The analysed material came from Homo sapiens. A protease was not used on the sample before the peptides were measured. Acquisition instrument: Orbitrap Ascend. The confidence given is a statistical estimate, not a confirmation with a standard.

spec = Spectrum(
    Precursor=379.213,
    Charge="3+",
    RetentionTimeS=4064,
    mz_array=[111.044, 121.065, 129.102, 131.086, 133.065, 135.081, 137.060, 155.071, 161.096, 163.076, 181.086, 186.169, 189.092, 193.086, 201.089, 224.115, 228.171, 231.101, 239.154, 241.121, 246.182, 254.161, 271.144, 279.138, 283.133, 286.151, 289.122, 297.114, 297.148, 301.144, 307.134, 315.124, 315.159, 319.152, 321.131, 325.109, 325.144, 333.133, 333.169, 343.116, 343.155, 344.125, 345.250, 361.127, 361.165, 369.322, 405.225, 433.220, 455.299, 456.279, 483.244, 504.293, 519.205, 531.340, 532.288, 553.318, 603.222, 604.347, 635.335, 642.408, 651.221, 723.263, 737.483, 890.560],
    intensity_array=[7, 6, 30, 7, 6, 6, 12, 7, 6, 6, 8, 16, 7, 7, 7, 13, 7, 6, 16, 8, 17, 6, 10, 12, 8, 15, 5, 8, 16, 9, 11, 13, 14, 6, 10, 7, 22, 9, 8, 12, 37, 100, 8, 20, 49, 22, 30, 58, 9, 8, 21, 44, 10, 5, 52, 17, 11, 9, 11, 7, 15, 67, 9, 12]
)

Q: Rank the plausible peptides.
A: {"REFVMQVKV": "98%"}

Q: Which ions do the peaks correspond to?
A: {"246.18": "y2 +KV", "345.25": "y3 +V", "604.35": "y5 +MQ", "286.15": "b2 +RE", "433.22": "b3 +F", "532.29": "b4 +V", "228.17": "y2-H2O", "455.30": "y4-H2O", "456.28": "y4-NH3", "405.23": "a3", "504.29": "a4"}